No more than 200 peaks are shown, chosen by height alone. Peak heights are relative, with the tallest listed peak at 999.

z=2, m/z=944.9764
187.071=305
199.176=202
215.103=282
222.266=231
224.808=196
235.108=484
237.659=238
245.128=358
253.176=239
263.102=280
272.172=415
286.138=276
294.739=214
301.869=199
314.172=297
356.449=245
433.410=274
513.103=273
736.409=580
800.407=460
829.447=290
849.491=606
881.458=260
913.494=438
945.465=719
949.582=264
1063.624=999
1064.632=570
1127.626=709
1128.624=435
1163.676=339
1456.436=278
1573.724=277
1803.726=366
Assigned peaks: 272.172 y2 +PR, 800.407 y7, 913.494 y8 +L, 1127.626 y10 +TI, 263.102 b2 +DF, 736.409 y7-CH4SO, 849.491 y8-CH4SO, 1063.624 y10-CH4SO, 235.108 a2, 314.172 int DVV, 1064.632 y10-CH4SO isotope, 1128.624 y10 isotope
Leading candidate: DFGEDVVTILGM[+15.9949]NPLPR
Confidence: fairly confident
Alternative assignments: nothing close
Theoretical neutral mass: 1887.9400 Da | Precursor error: -1.0 ppm | Bonds covered: 5 of 16 | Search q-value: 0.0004 | Organism: Chlorobaculum tepidum | Observed mass: 1887.938 Da | Residues whose order the peaks leave open: D1-F2, G3-V7, T8-I9, G11-L15, P16-R17

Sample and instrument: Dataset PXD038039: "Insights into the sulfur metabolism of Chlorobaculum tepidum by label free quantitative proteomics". The sample derives from Chlorobaculum tepidum TLS. Experimental condition: material: whole cell lysate; time: 40 hours post incubation. Protein cleavage by trypsin. The method of fragmentation was HCD.